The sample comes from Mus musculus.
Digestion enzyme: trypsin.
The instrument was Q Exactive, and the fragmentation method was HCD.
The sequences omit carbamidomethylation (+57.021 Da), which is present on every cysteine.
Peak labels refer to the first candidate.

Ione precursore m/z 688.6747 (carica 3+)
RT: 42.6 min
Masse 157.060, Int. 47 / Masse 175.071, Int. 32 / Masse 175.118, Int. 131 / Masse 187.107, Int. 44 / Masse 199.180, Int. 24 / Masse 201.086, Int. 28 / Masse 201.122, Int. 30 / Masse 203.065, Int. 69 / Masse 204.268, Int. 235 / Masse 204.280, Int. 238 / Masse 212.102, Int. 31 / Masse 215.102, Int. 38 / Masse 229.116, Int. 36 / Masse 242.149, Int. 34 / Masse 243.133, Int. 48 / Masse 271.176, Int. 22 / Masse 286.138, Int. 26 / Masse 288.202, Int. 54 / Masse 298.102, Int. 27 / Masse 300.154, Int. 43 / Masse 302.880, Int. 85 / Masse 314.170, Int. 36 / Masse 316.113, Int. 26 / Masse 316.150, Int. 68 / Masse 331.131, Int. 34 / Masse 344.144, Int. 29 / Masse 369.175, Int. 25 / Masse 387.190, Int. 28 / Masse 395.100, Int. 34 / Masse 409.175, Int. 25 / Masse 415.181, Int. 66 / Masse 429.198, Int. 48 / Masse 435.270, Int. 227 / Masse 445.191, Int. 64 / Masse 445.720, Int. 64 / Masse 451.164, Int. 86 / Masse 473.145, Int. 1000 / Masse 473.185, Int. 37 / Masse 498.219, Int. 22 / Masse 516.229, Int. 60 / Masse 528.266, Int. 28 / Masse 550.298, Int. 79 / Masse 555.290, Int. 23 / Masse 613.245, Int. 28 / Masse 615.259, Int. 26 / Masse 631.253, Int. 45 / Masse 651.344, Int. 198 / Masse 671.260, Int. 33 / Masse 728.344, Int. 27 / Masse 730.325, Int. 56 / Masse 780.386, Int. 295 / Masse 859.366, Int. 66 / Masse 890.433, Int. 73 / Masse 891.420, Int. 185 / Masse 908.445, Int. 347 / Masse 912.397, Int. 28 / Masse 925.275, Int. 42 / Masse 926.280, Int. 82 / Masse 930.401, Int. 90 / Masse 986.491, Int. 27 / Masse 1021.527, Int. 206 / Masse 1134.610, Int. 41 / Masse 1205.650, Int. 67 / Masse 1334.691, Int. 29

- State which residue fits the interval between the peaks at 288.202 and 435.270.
  With a residue mass of 147.068, phenylalanine (F) matches the gap of 147.068.

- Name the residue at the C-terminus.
  Residue: arginine (R).

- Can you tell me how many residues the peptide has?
  18 residues in total.

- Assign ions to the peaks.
  y1+ = 175.118; y2+ = 288.202; y3+ = 435.270; y4+ = 550.298; y5+ = 651.344; y6+ = 780.386; y7+ = 908.445; y8+ = 1021.527; y9+ = 1134.610; y10+ = 1205.650; y11+ = 1334.691; b2+ = 203.065; b3+ = 316.150; b4+ = 445.191; b5+ = 516.229; b6+ = 631.253; b7+ = 730.325; b8+ = 859.366; b9+ = 930.401; y2-NH3+ = 271.176; y7-H2O+ = 890.433; y7-NH3+ = 891.420; y7-H2O++ = 445.720; b5-H2O+ = 498.219; b6-H2O+ = 613.245; b9-H2O+ = 912.397; a2+ = 175.071; N[+0.9840]V-CO internal = 187.107; EA internal = 201.086; DL-CO internal = 201.122; N[+0.9840]V internal = 215.102; DL internal = 229.116; IQ internal = 242.149; LE internal = 243.133; AN[+0.9840]V internal = 286.138; EAN[+0.9840]-H2O internal = 298.102; VEA internal = 300.154; LEA internal = 314.170; EAN[+0.9840] internal = 316.113; N[+0.9840]VE internal = 344.144; EAN[+0.9840]V internal = 415.181; DLEA internal = 429.198

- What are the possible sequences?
  SDLEAN[+0.9840]VEALIQETDFLR, probability 0.99